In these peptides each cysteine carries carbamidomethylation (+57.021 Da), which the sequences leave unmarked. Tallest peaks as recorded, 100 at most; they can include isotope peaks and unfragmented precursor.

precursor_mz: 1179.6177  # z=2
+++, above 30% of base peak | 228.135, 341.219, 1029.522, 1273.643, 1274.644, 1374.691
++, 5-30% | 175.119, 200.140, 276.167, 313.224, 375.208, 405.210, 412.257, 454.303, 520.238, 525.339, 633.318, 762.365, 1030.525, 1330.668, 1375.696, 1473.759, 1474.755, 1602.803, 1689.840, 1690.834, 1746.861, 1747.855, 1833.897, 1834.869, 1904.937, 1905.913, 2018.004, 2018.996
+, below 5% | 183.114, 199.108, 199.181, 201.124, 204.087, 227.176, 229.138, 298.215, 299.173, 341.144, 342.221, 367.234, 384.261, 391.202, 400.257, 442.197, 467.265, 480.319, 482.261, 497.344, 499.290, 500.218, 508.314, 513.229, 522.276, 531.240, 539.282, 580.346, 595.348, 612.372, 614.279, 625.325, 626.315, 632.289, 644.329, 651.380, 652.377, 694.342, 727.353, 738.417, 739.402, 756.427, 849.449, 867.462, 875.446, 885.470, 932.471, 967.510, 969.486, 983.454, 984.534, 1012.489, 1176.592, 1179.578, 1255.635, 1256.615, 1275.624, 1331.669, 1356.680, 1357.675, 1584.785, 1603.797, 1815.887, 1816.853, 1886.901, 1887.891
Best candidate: NILIASGSEVTPFPGIEIDETR
Probability: 99%
Molecular formula: C104H168N26O36
Fragment annotation:
ion	m/z
y1	175.119
y2	276.167
y3	405.210
y4	520.238
y5	633.318
y6	762.365
y7	875.446
y8	932.471
y9	1029.522
y10	1176.592
y11	1273.643
y12	1374.691
y13	1473.759
y14	1602.803
y15	1689.840
y16	1746.861
y17	1833.897
y18	1904.937
y19	2018.004
b2	228.135
b3	341.219
b4	454.303
b5	525.339
b6	612.372
b8	756.427
b9	885.470
b10	984.534
y9-NH3	1012.489
y11-H2O	1255.635
y11-NH3	1256.615
y12-H2O	1356.680
y14-H2O	1584.785
y17-H2O	1815.887
y17-NH3	1816.853
y18-H2O	1886.901
b5-NH3	508.314
b6-NH3	595.348
b7-H2O	651.380
b8-H2O	738.417
b8-NH3	739.402
b9-H2O	867.462
b10-NH3	967.510
a2	200.140
a3	313.224
a5	497.344
VT-H2O internal	183.114
TP internal	199.108
IL-CO internal	199.181
VT internal	201.124
IL internal	227.176
LIA internal	298.215
PGIEID internal	625.325
b2 isotope	229.138
b3 isotope	342.221
y9 isotope	1030.525
y11 isotope	1274.644
y12-H2O isotope	1357.675
y12 isotope	1375.696
y13 isotope	1474.755
y14 isotope	1603.797
y15 isotope	1690.834
y16 isotope	1747.855
y18-H2O isotope	1887.891
y19 isotope	2018.996

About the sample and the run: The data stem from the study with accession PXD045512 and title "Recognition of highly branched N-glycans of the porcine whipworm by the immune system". Organism(s): Trichuris suis. The digest was prepared with trypsin. The mass spectrometer used for acquisition was Q Exactive.